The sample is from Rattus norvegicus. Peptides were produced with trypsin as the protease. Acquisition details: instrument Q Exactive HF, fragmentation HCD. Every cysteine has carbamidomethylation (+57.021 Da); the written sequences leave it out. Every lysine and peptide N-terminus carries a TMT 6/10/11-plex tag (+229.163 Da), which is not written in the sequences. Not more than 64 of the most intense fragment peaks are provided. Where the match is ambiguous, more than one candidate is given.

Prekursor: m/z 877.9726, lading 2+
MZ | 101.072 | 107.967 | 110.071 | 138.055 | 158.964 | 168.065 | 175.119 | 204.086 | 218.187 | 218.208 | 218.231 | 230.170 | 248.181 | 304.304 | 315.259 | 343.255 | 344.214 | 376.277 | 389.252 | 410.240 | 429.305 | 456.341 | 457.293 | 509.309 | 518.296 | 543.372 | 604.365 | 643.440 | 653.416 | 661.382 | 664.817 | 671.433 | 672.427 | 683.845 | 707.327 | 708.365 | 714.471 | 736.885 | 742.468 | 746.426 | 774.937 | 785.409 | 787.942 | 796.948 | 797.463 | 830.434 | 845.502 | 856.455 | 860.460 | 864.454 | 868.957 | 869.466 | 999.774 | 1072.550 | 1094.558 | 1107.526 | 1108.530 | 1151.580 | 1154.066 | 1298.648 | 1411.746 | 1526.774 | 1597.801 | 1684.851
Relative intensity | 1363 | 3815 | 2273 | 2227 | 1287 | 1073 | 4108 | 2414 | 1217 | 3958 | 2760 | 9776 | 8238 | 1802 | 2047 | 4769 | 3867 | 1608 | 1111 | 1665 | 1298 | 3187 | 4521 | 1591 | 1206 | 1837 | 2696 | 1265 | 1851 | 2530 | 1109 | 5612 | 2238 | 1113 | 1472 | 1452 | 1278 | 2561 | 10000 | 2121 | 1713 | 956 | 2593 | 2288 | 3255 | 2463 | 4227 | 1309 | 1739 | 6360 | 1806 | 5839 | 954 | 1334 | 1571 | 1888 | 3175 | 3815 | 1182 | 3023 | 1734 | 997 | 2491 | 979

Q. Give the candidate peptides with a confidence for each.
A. NLFGPVNHEELTR 0.99

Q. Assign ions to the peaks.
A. 230.170 is intact tag; 869.466 is precursor-NH3²⁺; 457.293 is b(2); 175.119 is y(1); 344.214 is b(1); 1151.580 is y(10); 1298.648 is y(11); 604.365 is b(3); 661.382 is b(4); 110.071 is imm H; 868.957 is precursor-H2O²⁺; 1411.746 is y(12); 1094.558 is y(9); 429.305 is a(2); 518.296 is y(4); 683.845 is b(10)²⁺; 389.252 is y(3)

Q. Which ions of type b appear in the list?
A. b1, b2, b3, b4 and b10.

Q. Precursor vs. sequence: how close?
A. The theoretical m/z is 877.9730, which gives an error of -0.4 ppm.